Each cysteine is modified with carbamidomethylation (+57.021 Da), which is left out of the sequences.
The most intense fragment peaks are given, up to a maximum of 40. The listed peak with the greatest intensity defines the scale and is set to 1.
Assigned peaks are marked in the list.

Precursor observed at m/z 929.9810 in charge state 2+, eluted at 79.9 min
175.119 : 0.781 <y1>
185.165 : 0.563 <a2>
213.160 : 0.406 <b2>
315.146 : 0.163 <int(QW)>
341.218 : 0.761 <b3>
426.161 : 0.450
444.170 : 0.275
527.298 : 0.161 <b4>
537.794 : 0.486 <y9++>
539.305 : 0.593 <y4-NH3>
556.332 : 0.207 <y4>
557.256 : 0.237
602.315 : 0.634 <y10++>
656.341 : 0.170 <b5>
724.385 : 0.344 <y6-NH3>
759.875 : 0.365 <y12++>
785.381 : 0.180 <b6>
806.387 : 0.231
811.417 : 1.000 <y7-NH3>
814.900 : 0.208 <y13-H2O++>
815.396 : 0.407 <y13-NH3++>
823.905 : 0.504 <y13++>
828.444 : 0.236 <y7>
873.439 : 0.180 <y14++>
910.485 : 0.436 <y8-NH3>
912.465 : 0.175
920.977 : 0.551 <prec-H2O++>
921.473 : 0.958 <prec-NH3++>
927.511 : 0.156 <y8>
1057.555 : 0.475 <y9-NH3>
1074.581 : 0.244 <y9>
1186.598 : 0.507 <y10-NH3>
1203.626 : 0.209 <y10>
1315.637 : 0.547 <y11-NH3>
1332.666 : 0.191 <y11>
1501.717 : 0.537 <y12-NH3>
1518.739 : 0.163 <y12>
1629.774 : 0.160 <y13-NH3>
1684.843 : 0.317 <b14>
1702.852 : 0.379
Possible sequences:
#1 LVQWEEFVSGQPQRR, 0.99
Mods: none; Formula: C83H127N25O24; Protein match: Biogenesis of lysosome-related organelles complex 1 subunit 5 (Bloc1s5, Q8R015); Location: 140-154; Observed mass: 1857.947 Da; Stretches of unproven order: S9-Q11, P12-R14

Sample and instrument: Origin (species): Mus musculus. Protease: trypsin. Data were collected with HCD fragmentation on Orbitrap Fusion Lumos.